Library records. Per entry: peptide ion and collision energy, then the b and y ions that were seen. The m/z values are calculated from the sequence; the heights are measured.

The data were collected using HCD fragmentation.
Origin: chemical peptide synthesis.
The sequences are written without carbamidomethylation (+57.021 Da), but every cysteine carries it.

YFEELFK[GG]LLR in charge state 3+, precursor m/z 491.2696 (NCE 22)
peak(175.119, 20) [y1];
peak(288.203, 30) [y2];
peak(311.139, 37) [b2];
peak(322.216, 33) [y4²⁺];
peak(395.750, 36) [y5²⁺];
peak(401.287, 55) [y3];
peak(440.182, 6) [b3];
peak(452.292, 14) [y6²⁺];
peak(516.814, 13) [y7²⁺];
peak(536.261, 7) [b7²⁺];
peak(569.224, 16) [b4];
peak(581.335, 100) [y8²⁺];
peak(592.803, 2) [b8²⁺];
peak(643.425, 34) [y4];
peak(654.869, 84) [y9²⁺];
peak(682.308, 25) [b5];
peak(790.493, 18) [y5];
peak(829.377, 12) [b6];
peak(903.577, 8) [y6];
peak(1032.620, 5) [y7];
peak(1071.515, 3) [b7];
peak(1184.599, 1) [b8]

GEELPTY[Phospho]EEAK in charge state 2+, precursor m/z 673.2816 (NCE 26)
peak(147.113, 3) [y1];
peak(187.071, 28) [b2];
peak(218.150, 2) [y2];
peak(316.114, 47) [b3];
peak(429.198, 10) [b4];
peak(459.186, 26) [y7²⁺];
peak(515.728, 7) [y8²⁺];
peak(719.265, 2) [y5];
peak(820.312, 3) [y6];
peak(917.365, 100) [y7];
peak(1030.449, 9) [y8];
peak(1159.492, 1) [y9]

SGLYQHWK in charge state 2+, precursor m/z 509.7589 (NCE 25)
peak(145.061, 11) [b2];
peak(147.113, 17) [y1];
peak(258.145, 37) [b3];
peak(333.192, 45) [y2];
peak(381.190, 23) [y5²⁺];
peak(421.208, 6) [b4];
peak(437.732, 54) [y6²⁺];
peak(466.243, 40) [y7²⁺];
peak(470.251, 28) [y3];
peak(549.267, 5) [b5];
peak(598.310, 32) [y4];
peak(686.326, 23) [b6];
peak(761.373, 100) [y5];
peak(872.405, 13) [b7];
peak(874.457, 15) [y6];
peak(931.478, 5) [y7]

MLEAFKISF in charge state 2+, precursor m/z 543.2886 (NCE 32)
peak(166.086, 100) [y1];
peak(245.132, 89) [b2];
peak(253.118, 29) [y2];
peak(374.174, 30) [b3];
peak(445.212, 10) [b4];
peak(494.297, 32) [y4];
peak(641.366, 38) [y5];
peak(712.403, 56) [y6];
peak(833.459, 16) [b7];
peak(841.445, 79) [y7];
peak(920.491, 10) [b8];
peak(954.529, 29) [y8]

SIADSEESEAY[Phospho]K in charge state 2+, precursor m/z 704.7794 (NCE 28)
peak(147.113, 2) [y1];
peak(201.123, 43) [b2];
peak(272.160, 11) [b3];
peak(387.187, 6) [b4];
peak(390.142, 9) [y2];
peak(461.180, 12) [y3];
peak(590.222, 2) [y4];
peak(604.721, 8) [y10²⁺];
peak(677.254, 24) [y5];
peak(806.297, 16) [y6];
peak(935.339, 10) [y7];
peak(1022.371, 30) [y8];
peak(1137.398, 36) [y9];
peak(1208.435, 100) [y10]

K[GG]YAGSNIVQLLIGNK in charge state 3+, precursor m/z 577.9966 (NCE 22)
peak(147.113, 3) [y1];
peak(261.156, 5) [y2];
peak(318.177, 29) [y3];
peak(329.218, 3) [y6²⁺];
peak(368.175, 5) [b6²⁺];
peak(393.248, 14) [y7²⁺];
peak(406.208, 3) [b2];
peak(424.717, 39) [b7²⁺];
peak(431.261, 29) [y4];
peak(442.782, 20) [y8²⁺];
peak(474.251, 36) [b8²⁺];
peak(477.246, 2) [b3];
peak(499.324, 1) [y9²⁺];
peak(534.267, 1) [b4];
peak(538.280, 26) [b9²⁺];
peak(544.345, 33) [y5];
peak(594.822, 36) [b10²⁺];
peak(621.299, 2) [b5];
peak(651.364, 23) [b11²⁺];
peak(657.429, 40) [y6];
peak(707.906, 8) [b12²⁺];
peak(735.342, 53) [b6];
peak(785.488, 100) [y7];
peak(848.426, 77) [b7];
peak(884.556, 35) [y8];
peak(947.495, 16) [b8];
peak(997.640, 1) [y9];
peak(1075.553, 7) [b9];
peak(1188.637, 2) [b10];
peak(1301.721, 1) [b11]

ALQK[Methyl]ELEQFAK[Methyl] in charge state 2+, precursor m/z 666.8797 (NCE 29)
peak(161.128, 52) [y1];
peak(185.128, 49) [b2];
peak(232.166, 28) [y2];
peak(379.234, 14) [y3];
peak(507.293, 69) [y4];
peak(510.790, 85) [y8²⁺];
peak(574.819, 100) [y9²⁺];
peak(584.340, 16) [b5];
peak(631.361, 63) [y10²⁺];
peak(749.419, 26) [y6];
peak(826.467, 65) [b7];
peak(878.462, 83) [y7];
peak(954.525, 24) [b8];
peak(1020.572, 57) [y8];
peak(1101.594, 18) [b9];
peak(1148.631, 23) [y9]

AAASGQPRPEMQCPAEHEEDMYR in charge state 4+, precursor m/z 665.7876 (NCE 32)
peak(143.081, 85) [b2];
peak(175.119, 15) [y1];
peak(214.119, 18) [b3];
peak(235.115, 5) [y3²⁺];
peak(301.151, 4) [b4];
peak(327.136, 2) [y7³⁺];
peak(338.182, 2) [y2];
peak(358.172, 2) [b5];
peak(469.223, 24) [y3];
peak(486.231, 2) [b6];
peak(490.201, 27) [y7²⁺];
peak(554.722, 5) [y8²⁺];
peak(584.250, 9) [y4];
peak(638.767, 47) [y10²⁺];
peak(693.289, 3) [y16³⁺];
peak(713.292, 17) [y5];
peak(718.782, 11) [y11²⁺];
peak(725.640, 58) [y17³⁺];
peak(768.326, 6) [y18³⁺];
peak(787.333, 41) [y19³⁺];
peak(816.344, 71) [y20³⁺];
peak(840.023, 100) [y21³⁺];
peak(841.375, 8) [b16²⁺];
peak(842.335, 28) [y6];
peak(863.702, 16) [y22³⁺];
peak(961.379, 7) [y15²⁺];
peak(979.394, 32) [y7];
peak(1087.956, 9) [y17²⁺];
peak(1108.436, 14) [y8];
peak(1179.474, 6) [y9];
peak(1180.496, 6) [y19²⁺];
peak(1276.526, 26) [y10];
peak(1436.557, 2) [y11]

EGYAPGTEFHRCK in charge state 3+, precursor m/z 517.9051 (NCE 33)
peak(147.113, 2) [y1];
peak(187.071, 4) [b2];
peak(307.143, 3) [y2];
peak(350.135, 1) [b3];
peak(374.190, 2) [y5²⁺];
peak(463.245, 4) [y3];
peak(489.235, 7) [y7²⁺];
peak(517.745, 17) [y8²⁺];
peak(566.272, 100) [y9²⁺];
peak(600.303, 6) [y4];
peak(601.790, 12) [y10²⁺];
peak(711.833, 1) [y12²⁺];
peak(747.372, 7) [y5];
peak(876.414, 4) [y6];
peak(977.462, 3) [y7];
peak(1034.484, 6) [y8];
peak(1131.536, 1) [y9]

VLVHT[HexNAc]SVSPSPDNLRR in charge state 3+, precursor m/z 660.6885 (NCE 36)
peak(175.119, 71) [y1];
peak(213.160, 100) [b2];
peak(279.677, 56) [y4²⁺];
peak(385.717, 9) [y6²⁺];
peak(449.287, 12) [b4];
peak(521.275, 18) [y9²⁺];
peak(558.347, 56) [y4];
peak(570.810, 17) [y10²⁺];
peak(614.326, 94) [y11²⁺];
peak(766.389, 14) [y12²⁺];
peak(834.919, 30) [y13²⁺];
peak(884.453, 13) [y14²⁺];
peak(954.512, 11) [y8];
peak(1227.644, 12) [y11]

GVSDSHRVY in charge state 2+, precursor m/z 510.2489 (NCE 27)
peak(157.097, 25) [b2];
peak(182.081, 22) [y1];
peak(244.129, 8) [b3];
peak(281.150, 5) [y2];
peak(331.174, 10) [y5²⁺];
peak(359.156, 2) [b4];
peak(370.178, 12) [b7²⁺];
peak(388.688, 10) [y6²⁺];
peak(419.712, 22) [b8²⁺];
peak(432.204, 100) [y7²⁺];
peak(437.251, 12) [y3];
peak(481.738, 10) [y8²⁺];
peak(574.310, 15) [y4];
peak(583.247, 8) [b6];
peak(661.342, 25) [y5];
peak(739.348, 8) [b7];
peak(776.369, 22) [y6];
peak(863.401, 88) [y7]